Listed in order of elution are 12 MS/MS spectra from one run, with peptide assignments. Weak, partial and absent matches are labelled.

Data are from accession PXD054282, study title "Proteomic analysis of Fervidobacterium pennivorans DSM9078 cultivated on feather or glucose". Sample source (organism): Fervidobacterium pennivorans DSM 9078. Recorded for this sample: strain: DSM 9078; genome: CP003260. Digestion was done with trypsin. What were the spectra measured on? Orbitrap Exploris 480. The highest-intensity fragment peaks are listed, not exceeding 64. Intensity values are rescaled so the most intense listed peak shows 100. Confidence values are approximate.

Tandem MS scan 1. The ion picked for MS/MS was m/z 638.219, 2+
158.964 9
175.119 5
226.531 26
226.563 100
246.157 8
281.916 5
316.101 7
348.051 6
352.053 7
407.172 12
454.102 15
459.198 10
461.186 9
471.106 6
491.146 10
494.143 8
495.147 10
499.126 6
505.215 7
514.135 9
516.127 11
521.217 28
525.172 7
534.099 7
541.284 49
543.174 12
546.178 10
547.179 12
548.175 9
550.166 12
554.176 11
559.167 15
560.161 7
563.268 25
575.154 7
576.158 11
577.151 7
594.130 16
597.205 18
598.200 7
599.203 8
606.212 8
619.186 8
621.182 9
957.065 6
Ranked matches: unknown

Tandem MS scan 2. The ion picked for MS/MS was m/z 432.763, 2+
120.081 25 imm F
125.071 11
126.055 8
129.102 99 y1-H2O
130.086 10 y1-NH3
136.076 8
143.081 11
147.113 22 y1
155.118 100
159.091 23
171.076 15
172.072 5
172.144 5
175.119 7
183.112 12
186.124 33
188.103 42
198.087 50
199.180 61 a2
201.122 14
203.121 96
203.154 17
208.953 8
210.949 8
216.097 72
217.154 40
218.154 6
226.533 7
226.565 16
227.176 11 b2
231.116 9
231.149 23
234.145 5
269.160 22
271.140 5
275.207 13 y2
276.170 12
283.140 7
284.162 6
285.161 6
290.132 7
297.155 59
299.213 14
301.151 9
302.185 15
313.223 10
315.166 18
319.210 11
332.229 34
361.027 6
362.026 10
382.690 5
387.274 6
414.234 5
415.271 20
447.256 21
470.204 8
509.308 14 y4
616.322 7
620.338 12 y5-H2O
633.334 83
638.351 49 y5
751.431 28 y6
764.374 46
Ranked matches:
1) IIESFKK | 55%
2) ILESFKK | 30%
These differ only by I and L, which have the same mass.

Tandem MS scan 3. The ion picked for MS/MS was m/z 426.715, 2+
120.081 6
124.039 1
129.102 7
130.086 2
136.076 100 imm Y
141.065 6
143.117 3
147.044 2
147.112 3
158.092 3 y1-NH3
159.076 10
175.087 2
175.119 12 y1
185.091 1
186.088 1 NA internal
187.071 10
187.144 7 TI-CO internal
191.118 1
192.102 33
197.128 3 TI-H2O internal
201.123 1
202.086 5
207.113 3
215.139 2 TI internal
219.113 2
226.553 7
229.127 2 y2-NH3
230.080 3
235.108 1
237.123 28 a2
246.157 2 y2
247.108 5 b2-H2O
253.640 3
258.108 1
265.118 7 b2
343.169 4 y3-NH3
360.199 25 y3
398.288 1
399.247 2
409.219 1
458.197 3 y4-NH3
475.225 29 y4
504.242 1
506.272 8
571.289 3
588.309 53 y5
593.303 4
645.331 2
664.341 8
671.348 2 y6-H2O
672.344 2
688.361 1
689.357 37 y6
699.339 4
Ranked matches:
1) YTIDNAR | 98%
Molecular formula: C36H57N11O13; Bonds covered: 6 of 6; Species: Fervidobacterium pennivorans

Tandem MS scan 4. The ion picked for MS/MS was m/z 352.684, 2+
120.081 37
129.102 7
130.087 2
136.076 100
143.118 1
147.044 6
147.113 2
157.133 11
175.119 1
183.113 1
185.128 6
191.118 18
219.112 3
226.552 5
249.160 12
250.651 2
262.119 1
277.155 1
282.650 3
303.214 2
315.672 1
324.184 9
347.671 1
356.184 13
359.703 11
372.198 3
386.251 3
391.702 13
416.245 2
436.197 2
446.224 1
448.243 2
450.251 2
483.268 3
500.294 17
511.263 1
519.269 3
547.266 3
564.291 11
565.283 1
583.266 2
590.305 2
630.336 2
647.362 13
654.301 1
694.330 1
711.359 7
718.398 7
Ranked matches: none found

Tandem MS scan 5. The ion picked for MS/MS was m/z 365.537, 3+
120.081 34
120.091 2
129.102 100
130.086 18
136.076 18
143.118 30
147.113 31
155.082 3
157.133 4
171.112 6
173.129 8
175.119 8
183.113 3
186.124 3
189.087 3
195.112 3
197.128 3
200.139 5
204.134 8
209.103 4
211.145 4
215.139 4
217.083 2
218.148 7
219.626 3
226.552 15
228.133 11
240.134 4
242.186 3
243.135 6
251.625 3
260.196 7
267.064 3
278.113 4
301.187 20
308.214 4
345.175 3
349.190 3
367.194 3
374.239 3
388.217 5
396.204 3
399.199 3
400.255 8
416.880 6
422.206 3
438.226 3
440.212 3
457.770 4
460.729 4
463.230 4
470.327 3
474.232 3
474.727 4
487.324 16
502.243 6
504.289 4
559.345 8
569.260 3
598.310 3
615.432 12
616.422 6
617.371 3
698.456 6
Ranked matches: unknown

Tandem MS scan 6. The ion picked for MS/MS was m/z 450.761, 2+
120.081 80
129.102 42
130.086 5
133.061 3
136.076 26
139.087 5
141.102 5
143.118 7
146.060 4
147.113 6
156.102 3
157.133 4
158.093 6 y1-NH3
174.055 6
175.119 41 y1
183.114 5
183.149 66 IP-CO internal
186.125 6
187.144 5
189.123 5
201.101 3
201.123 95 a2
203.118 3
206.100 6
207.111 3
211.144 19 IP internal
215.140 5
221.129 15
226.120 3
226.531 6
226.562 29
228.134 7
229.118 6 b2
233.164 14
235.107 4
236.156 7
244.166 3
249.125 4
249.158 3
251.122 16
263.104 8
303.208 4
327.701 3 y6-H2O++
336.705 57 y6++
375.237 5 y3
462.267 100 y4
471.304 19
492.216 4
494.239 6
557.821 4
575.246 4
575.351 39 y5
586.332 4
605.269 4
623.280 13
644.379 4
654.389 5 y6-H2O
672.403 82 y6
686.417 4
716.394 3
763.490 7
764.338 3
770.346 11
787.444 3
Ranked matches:
1) DIPISSIR | 80%

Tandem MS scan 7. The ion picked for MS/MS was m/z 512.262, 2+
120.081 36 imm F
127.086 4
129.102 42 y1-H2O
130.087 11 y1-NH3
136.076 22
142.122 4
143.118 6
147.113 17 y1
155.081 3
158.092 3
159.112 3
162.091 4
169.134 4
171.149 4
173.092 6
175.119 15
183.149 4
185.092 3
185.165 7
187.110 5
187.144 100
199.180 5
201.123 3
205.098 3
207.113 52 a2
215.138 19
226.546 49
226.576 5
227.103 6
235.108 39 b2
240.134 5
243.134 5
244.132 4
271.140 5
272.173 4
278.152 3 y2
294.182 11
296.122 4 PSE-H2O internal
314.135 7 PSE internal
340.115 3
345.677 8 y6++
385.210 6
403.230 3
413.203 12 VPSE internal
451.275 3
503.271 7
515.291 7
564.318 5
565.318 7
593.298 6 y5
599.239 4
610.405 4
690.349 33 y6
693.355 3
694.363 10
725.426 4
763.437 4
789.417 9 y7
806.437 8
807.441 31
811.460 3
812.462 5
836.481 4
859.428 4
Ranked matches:
1) SFVPSEVMK | 75%

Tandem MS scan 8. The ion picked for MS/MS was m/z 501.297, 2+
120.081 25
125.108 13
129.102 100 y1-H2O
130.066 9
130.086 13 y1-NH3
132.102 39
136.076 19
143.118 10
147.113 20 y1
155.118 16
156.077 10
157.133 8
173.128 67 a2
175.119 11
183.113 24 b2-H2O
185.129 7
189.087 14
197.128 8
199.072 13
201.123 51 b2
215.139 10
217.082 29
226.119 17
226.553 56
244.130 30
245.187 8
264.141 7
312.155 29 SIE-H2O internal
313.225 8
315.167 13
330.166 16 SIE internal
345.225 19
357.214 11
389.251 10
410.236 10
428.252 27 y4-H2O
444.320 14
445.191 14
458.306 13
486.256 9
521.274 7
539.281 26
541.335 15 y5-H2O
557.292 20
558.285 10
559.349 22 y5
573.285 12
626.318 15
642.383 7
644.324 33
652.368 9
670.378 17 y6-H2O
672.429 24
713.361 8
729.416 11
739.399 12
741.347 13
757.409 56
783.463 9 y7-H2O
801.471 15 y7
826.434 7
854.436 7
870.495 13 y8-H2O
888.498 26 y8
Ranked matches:
1) LSIEIEGLK | 55%
2) LSEIIEGLK | 20%
These differ by one swap of neighbours.

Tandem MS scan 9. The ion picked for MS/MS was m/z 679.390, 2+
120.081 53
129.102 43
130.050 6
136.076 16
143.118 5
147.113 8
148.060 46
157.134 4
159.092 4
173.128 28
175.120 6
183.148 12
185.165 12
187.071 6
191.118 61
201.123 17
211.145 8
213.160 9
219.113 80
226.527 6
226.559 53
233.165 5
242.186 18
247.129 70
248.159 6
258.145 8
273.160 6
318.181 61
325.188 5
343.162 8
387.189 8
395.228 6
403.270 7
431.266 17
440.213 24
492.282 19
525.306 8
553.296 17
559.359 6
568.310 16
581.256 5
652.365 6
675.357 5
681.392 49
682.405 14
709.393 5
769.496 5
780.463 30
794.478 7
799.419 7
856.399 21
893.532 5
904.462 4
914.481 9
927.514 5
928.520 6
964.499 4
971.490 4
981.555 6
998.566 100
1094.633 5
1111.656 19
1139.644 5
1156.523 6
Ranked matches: unidentified

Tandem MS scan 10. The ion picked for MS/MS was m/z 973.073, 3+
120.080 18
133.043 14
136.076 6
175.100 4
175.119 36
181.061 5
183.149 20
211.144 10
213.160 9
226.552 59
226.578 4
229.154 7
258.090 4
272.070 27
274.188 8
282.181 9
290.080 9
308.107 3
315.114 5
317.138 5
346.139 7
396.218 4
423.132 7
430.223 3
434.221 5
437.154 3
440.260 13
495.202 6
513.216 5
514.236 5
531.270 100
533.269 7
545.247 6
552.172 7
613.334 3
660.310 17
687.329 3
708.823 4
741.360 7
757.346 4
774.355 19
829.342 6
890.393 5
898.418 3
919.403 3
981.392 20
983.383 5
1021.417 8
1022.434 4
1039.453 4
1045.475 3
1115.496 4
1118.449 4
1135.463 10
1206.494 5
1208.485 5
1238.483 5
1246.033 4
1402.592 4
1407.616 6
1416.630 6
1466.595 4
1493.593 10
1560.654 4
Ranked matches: not identified

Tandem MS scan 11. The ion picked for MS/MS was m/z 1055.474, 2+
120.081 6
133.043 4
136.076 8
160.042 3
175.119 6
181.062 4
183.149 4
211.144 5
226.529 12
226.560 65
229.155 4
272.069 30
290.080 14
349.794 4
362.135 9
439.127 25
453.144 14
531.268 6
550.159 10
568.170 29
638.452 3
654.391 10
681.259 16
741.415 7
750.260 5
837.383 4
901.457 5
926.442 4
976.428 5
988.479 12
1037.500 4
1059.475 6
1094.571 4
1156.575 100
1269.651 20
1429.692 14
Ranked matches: no reliable match

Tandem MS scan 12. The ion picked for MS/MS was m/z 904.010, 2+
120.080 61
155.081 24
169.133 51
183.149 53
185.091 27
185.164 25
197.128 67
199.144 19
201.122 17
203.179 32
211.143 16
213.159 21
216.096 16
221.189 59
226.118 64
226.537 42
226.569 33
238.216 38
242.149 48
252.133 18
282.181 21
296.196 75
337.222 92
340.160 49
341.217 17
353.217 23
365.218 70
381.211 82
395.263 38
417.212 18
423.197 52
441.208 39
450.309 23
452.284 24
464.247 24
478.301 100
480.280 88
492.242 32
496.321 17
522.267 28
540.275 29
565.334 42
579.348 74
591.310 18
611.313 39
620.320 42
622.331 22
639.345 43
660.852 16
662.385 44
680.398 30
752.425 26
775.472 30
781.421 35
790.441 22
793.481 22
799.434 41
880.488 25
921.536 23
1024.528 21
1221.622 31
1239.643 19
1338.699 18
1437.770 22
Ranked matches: not identified